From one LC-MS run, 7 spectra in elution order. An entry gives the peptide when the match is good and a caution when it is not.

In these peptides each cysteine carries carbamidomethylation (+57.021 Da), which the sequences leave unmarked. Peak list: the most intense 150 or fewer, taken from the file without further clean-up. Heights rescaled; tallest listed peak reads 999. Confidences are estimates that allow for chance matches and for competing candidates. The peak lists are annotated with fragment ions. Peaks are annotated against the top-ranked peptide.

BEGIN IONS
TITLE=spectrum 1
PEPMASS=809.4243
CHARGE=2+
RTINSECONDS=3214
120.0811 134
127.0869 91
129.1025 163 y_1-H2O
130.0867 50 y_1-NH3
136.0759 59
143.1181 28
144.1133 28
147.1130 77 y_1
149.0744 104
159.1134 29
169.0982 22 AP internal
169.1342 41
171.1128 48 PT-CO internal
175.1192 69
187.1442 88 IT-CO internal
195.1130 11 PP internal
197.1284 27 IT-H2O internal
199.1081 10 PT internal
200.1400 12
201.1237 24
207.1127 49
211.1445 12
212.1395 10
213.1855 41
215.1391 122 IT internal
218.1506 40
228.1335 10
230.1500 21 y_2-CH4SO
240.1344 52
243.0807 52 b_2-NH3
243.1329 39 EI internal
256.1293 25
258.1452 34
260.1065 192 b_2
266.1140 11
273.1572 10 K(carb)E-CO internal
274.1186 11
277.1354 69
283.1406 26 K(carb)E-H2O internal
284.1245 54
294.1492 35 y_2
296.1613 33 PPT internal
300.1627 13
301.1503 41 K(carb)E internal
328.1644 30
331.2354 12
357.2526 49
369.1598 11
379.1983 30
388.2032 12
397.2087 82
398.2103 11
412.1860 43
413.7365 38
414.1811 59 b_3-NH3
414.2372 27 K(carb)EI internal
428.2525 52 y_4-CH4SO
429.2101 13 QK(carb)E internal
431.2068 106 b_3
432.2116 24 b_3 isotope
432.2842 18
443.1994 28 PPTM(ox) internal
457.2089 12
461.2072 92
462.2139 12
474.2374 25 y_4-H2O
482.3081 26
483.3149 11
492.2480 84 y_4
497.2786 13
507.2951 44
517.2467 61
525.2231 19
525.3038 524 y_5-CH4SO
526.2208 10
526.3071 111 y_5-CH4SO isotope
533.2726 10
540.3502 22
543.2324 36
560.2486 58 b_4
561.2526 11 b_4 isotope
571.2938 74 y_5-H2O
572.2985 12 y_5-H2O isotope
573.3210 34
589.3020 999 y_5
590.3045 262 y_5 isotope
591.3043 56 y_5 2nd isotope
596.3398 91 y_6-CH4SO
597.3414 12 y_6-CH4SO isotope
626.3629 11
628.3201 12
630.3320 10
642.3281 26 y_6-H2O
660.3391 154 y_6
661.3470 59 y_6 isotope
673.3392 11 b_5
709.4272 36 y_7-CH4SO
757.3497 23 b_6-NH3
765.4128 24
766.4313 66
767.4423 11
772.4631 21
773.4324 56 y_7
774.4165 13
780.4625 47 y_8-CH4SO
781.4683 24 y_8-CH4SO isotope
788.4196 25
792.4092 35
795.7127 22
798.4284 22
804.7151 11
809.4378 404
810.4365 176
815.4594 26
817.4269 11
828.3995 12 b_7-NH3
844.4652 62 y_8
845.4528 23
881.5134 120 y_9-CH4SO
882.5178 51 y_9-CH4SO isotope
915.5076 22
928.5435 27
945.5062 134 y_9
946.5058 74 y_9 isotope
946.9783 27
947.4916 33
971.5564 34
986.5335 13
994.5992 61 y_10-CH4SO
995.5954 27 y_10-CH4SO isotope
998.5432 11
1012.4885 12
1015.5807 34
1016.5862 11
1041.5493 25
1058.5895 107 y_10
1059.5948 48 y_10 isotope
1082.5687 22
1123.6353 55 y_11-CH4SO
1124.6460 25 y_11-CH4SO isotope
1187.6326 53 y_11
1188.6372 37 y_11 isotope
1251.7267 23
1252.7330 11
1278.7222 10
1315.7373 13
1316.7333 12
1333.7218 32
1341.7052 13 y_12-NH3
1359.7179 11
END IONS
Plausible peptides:
#1 MQK(carb)EITALAPPTM(ox)K (confidence 90%)
Chemical formula: C69H120N18O22S2 | Mass error: +4.6 ppm

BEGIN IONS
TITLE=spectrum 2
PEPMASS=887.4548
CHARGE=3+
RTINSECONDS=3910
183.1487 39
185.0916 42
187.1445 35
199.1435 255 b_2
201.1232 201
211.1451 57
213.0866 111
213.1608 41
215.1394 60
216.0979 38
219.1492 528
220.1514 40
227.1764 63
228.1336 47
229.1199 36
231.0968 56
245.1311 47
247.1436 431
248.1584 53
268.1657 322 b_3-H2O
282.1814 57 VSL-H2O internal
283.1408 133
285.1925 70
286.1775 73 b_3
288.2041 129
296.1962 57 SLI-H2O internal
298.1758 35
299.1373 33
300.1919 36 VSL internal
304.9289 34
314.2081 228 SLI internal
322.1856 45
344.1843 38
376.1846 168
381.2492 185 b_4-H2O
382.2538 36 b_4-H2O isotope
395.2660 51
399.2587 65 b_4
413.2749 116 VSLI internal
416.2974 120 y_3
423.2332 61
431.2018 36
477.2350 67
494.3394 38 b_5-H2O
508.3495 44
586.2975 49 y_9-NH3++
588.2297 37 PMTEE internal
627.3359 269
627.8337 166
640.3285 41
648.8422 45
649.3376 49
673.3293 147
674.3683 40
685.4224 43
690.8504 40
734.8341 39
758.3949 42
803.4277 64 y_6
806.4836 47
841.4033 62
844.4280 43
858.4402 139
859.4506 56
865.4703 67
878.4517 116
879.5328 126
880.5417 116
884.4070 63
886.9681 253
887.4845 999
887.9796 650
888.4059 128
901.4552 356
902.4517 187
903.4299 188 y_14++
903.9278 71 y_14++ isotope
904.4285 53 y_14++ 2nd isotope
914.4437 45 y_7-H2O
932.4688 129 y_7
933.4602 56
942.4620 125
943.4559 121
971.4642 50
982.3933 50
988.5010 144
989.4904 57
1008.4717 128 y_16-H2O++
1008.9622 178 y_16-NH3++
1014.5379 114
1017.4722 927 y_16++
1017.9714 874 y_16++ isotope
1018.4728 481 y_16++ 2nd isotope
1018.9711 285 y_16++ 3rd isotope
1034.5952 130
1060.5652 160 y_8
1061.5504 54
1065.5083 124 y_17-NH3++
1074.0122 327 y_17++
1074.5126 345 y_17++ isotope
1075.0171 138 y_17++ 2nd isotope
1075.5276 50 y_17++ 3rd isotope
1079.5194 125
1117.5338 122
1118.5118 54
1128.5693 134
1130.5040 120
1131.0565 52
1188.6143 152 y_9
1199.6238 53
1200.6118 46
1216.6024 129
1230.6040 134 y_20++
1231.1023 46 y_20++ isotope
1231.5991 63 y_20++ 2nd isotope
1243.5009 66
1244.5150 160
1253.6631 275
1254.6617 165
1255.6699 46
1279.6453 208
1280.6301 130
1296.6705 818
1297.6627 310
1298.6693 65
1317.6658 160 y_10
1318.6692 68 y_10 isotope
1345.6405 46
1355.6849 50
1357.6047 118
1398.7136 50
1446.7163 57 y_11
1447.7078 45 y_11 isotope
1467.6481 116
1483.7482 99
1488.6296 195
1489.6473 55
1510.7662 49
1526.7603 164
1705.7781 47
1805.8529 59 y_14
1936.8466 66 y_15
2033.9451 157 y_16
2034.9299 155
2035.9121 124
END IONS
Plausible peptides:
#1 VVSLILPMTEEEEQKEEEELKR selected as M+2 (confidence 99%)
Chemical formula: C114H192N28O42S

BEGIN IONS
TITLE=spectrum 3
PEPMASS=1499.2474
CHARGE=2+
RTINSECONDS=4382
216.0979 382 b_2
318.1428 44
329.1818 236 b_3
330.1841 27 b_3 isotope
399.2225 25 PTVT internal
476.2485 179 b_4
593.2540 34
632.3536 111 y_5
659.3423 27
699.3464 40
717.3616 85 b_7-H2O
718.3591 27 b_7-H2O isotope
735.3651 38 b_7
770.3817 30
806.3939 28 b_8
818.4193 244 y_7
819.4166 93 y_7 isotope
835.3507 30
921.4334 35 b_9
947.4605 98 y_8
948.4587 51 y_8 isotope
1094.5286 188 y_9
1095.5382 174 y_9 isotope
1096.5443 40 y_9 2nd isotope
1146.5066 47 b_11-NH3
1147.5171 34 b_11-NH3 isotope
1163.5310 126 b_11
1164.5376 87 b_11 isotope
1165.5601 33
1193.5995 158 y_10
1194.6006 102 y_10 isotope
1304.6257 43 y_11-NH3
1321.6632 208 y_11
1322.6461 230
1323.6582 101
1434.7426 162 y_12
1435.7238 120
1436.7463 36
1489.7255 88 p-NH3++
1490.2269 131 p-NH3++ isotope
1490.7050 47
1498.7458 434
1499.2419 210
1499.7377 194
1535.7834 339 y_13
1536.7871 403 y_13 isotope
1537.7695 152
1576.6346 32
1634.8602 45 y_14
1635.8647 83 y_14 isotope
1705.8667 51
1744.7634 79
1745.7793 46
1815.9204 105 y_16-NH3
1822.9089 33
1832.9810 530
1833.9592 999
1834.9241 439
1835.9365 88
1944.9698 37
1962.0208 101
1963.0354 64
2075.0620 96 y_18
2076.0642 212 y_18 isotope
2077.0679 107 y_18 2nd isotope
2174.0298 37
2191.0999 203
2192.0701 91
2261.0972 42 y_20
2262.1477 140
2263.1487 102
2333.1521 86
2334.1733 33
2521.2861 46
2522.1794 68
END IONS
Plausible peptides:
#1 SQIFSTAADNQPTVTIQVFEGERPMTK selected as M+2 (confidence 55%)
#2 SQIFSTAADNQPTVTIQ(deam)VFEGERPMTK selected as M+1 (confidence 40%)

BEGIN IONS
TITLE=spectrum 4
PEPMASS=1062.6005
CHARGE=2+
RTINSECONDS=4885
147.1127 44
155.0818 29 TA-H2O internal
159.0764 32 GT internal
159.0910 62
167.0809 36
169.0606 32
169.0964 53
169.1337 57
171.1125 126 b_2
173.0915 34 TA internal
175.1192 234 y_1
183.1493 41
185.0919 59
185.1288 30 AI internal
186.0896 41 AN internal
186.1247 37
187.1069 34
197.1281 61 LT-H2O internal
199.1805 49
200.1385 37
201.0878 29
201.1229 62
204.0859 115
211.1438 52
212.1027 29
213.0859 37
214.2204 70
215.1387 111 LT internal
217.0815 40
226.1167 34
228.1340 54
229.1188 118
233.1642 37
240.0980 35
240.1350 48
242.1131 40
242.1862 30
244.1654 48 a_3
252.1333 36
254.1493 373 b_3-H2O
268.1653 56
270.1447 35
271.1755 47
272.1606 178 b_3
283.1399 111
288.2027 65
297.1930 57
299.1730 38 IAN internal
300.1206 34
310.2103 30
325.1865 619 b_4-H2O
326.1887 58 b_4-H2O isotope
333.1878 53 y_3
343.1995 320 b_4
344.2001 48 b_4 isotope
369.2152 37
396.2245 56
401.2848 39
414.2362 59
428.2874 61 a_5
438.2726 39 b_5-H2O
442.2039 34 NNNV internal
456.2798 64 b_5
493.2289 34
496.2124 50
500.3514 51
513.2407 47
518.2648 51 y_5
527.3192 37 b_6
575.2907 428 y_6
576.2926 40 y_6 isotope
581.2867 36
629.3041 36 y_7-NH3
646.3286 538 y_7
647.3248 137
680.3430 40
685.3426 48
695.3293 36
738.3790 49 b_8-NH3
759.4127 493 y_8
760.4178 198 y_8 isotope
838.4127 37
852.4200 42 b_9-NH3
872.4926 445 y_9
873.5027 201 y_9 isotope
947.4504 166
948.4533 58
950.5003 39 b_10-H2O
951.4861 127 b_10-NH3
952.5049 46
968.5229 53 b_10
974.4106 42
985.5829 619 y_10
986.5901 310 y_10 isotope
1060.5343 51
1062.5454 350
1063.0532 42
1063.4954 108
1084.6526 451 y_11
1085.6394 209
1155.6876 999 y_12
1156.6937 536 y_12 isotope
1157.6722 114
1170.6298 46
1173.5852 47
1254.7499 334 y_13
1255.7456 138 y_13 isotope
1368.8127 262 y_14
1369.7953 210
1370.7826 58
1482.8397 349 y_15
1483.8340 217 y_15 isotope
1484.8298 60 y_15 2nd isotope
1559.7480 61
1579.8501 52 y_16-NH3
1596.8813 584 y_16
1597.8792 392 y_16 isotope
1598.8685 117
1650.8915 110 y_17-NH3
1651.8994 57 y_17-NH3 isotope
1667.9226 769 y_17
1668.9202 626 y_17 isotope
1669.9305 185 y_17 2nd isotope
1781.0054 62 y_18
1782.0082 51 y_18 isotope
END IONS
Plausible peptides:
#1 GLTAIANNNVAVLLLAGGQGTR selected as M+1 (confidence 99%)
Chemical formula: C91H159N29O29

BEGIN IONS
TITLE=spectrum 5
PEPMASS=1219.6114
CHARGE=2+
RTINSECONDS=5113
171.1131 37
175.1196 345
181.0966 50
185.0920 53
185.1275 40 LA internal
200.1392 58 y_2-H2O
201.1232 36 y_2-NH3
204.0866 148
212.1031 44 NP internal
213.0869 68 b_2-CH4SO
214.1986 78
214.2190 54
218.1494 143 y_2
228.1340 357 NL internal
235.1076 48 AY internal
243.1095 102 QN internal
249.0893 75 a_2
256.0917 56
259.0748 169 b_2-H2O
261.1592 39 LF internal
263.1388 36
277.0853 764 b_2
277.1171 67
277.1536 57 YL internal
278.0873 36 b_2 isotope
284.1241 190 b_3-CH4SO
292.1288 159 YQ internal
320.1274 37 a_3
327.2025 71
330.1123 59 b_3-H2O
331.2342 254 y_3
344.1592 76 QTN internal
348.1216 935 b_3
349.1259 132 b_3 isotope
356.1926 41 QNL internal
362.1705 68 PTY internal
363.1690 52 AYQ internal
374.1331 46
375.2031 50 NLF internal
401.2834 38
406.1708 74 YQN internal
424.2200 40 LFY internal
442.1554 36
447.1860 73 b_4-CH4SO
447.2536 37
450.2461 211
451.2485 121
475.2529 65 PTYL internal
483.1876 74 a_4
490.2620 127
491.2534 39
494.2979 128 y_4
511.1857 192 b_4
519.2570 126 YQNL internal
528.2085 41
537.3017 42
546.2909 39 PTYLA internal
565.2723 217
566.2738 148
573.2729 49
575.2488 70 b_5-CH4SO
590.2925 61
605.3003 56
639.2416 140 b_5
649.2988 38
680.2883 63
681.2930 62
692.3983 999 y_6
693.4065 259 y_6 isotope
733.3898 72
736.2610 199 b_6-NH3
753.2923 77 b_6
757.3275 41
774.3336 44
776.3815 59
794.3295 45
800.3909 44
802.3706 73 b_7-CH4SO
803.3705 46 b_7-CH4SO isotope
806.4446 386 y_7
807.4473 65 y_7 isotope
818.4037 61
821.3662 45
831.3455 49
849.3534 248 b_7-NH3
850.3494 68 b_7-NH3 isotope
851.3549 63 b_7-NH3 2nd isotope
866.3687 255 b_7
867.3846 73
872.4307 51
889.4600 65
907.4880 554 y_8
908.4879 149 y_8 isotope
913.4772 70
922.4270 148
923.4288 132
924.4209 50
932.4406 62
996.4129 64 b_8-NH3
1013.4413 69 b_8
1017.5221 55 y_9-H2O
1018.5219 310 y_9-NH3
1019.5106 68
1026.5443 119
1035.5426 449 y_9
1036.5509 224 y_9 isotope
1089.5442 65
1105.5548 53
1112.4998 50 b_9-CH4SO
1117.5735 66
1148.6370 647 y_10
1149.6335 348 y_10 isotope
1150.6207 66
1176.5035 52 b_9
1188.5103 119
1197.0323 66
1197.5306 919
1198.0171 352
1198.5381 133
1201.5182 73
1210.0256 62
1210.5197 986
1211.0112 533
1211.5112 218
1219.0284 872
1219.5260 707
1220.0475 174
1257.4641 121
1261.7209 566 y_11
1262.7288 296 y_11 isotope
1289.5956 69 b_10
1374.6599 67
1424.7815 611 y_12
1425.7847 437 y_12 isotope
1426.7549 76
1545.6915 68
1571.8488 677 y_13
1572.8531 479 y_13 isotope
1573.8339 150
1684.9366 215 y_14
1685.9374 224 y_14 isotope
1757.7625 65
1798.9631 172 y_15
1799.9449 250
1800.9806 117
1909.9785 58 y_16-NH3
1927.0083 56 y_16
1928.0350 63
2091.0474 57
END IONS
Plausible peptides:
#1 M(ox)EAYQNLFYLLQTNPTYLAK selected as M+1 (confidence 99%)
Chemical formula: C113H169N25O33S

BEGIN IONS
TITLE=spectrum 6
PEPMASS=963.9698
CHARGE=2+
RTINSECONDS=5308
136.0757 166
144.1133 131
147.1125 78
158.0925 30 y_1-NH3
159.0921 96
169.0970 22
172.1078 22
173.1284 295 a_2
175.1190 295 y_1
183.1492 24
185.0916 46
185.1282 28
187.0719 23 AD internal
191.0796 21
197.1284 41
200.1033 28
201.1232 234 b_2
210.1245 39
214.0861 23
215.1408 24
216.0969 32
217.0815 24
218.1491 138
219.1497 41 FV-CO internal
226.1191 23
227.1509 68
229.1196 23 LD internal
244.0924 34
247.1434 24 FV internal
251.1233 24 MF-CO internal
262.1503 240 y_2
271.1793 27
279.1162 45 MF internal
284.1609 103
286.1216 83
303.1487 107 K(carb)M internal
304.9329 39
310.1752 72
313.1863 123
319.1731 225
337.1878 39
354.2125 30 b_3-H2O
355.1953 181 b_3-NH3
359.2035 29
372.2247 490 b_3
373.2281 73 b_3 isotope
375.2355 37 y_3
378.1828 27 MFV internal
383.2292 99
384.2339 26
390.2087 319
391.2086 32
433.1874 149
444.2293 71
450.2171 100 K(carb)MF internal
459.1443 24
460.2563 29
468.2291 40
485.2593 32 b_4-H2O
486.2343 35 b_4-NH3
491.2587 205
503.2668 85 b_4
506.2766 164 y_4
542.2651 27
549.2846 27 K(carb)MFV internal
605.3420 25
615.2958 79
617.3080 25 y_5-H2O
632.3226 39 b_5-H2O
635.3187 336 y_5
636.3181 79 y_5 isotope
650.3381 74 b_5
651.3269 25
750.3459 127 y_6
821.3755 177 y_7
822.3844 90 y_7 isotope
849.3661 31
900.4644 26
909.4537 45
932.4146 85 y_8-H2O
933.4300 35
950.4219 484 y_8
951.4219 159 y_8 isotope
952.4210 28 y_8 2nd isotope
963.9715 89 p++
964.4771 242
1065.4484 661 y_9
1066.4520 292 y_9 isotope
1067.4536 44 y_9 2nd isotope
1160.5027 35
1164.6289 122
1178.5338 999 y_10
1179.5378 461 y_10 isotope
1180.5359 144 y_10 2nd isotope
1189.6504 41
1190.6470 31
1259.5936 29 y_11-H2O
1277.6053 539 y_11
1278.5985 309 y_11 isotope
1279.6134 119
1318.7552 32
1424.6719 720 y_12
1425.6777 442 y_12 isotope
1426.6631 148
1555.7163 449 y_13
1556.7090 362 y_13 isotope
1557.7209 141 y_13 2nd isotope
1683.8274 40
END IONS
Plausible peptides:
#1 SIK(carb)MFVLDEADEMLSR (confidence 90%)
Chemical formula: C82H135N21O28S2 | Mass error: +1.2 ppm

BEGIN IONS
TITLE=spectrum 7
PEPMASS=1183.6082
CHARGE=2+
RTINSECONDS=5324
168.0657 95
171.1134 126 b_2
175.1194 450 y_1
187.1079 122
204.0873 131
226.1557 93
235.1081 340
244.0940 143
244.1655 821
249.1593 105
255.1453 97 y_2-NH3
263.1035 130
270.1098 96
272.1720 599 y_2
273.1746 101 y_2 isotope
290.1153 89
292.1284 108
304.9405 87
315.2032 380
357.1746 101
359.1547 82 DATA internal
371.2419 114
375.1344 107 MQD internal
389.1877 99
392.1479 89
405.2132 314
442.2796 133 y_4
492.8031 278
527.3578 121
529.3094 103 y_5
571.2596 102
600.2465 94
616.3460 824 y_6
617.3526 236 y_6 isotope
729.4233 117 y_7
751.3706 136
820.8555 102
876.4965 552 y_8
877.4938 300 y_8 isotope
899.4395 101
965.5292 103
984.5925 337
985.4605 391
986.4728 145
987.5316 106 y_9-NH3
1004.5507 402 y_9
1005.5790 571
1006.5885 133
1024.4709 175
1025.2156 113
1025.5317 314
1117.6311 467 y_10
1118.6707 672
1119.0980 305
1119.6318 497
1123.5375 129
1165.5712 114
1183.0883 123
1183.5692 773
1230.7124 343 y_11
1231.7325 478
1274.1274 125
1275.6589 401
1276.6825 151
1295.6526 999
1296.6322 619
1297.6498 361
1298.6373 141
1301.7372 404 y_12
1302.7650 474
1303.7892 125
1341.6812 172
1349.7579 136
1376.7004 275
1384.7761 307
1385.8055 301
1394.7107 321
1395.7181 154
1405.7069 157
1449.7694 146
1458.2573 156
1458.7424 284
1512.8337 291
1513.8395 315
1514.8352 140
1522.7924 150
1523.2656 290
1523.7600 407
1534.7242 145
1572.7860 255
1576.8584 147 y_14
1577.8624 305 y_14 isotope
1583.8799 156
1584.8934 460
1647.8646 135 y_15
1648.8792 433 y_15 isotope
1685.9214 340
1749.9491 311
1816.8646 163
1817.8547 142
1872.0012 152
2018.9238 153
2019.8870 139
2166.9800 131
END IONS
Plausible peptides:
#1 VAMQDATAQM(ox)ALLQFISSGLPR selected as M+2 (confidence 90%)
#2 VAMQDATAQ(deam)M(ox)ALLQFISSGLPR selected as M+1 (confidence 5%)
Chemical formula: C102H170N28O32S2

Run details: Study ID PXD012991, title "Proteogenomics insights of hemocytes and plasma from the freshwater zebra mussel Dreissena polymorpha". Species of origin: Dreissena polymorpha. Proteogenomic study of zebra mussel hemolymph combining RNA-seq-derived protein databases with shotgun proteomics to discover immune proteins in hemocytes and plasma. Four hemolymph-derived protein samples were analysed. The peptides come from proteins digested with trypsin. Analysis was carried out on Q Exactive.